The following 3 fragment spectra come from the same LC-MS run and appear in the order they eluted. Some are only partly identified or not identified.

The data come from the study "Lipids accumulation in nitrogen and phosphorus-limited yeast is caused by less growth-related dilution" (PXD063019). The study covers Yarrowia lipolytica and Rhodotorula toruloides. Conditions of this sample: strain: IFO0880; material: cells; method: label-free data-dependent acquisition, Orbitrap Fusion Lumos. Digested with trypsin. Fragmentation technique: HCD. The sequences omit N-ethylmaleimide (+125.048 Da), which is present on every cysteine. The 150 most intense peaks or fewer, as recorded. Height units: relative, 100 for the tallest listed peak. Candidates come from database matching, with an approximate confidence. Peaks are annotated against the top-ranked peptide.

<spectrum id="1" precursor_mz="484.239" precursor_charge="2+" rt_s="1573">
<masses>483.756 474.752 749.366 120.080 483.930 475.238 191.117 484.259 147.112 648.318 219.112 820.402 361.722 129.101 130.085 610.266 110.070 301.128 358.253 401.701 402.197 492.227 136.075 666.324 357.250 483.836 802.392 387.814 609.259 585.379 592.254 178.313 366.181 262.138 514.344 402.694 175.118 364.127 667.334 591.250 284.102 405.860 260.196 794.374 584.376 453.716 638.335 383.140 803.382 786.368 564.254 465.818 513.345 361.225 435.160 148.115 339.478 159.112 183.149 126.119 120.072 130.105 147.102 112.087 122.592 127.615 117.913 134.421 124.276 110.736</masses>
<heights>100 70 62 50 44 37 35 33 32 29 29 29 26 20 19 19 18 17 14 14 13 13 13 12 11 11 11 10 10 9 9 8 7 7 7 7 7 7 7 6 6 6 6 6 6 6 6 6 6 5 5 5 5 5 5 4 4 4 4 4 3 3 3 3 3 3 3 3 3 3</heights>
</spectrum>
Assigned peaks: Imm-F = 120.08 | y1-H2O+ = 129.10 | y1-NH3+ = 130.09 | y1-H2O+ 13C = 130.11 | y1+ = 147.11 | y1+ 13C = 148.12 | a2+ = 191.12 | b2+ = 219.11 | y2+ = 262.14 | y7-H2O++ = 366.18 | y8-H2O++ = 401.70 | p-H2O++ = 475.24 | y4+ = 492.23 | y6+ = 648.32 | y7+ = 749.37 | y8-H2O+ = 802.39 | y8-NH3+ = 803.38 | y8+ = 820.40
Peptide candidates:
1. FATGVTEDK (strong)
PTMs: none
From protein: DNA-directed RNA polymerase III subunit Rpc5 (FGENESH: predicted gene_9.318, A0A0K3CPJ4)

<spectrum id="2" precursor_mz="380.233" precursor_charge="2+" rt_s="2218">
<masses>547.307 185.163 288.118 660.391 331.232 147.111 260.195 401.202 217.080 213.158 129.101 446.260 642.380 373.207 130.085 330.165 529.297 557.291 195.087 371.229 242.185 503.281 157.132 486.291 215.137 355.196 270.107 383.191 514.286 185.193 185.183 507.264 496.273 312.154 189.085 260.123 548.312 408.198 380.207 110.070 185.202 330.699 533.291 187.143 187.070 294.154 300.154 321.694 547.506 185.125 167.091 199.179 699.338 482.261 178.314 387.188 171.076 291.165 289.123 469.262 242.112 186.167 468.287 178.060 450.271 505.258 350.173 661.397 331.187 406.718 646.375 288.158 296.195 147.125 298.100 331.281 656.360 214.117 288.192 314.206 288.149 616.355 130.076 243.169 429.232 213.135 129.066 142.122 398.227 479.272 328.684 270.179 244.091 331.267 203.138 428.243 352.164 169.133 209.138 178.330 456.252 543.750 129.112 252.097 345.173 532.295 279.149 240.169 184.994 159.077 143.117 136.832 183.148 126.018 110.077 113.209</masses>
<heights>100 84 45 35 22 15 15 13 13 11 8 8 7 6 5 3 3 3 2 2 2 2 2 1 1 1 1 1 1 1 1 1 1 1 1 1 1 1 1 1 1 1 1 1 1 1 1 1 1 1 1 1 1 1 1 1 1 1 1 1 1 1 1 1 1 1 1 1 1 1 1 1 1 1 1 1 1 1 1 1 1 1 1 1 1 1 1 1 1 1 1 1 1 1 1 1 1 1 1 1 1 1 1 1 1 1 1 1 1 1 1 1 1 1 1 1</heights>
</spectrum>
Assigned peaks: y1-H2O+ = 129.10 | y1-NH3+ = 130.09 | y1+ = 147.11 | DA-CO internal = 159.08 | a2+ = 185.16 | DA internal = 187.07 | IT-CO internal = 187.14 | TD-CO internal = 189.09 | b2+ = 213.16 | IT internal = 215.14 | TD internal = 217.08 | y2-H2O+ = 242.19 | y2-NH3+ = 243.17 | y2+ = 260.20 | TDA-H2O internal = 270.11 | TDA internal = 288.12 | b3-H2O+ = 296.20 | DAL internal = 300.15 | ITD-H2O internal = 312.15 | b3+ = 314.21 | y6-H2O++ = 321.69 | ITD internal = 330.17 | y6++ = 330.70 | y3+ = 331.23 | p-H2O++ = 371.23 | ITDA internal = 401.20 | y4-H2O+ = 428.24 | b4+ = 429.23 | y4+ = 446.26 | b5-H2O+ = 482.26 | y5-H2O+ = 529.30 | y5+ = 547.31 | y5+ 13C = 548.31 | y6-H2O+ = 642.38 | y6+ = 660.39 | y6+ 13C = 661.40
Peptide candidates:
1. VITDALK (very strong)
PTMs: none

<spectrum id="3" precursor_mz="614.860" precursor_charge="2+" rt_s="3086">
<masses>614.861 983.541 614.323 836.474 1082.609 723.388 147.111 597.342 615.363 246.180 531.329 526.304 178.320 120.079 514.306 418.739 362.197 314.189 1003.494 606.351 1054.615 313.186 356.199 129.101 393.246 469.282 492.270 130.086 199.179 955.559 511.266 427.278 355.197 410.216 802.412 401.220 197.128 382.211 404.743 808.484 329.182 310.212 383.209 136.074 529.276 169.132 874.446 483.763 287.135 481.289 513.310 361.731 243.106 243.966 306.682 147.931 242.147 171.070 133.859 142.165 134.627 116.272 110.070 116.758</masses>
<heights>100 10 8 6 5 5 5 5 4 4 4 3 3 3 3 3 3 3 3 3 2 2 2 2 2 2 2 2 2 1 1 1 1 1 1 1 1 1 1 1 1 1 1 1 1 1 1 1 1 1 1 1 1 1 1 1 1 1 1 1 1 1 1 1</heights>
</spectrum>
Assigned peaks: Imm-F = 120.08 | y1-H2O+ = 129.10 | y1-NH3+ = 130.09 | y1+ = 147.11 | QL internal = 242.15 | NQ internal = 243.11 | y2+ = 246.18 | b6++ = 362.20 | y3+ = 393.25 | b7++ = 418.74 | b4+ = 481.29 | b8-NH3++ = 483.76 | b8++ = 492.27 | p-NH3++ = 606.35 | p++ = 614.86 | p++ 13C = 615.36 | b6+ = 723.39 | b7+ = 836.47 | b8+ = 983.54 | a9+ = 1054.62 | b9+ = 1082.61
Peptide candidates:
1. RNPINQLFVK (moderate)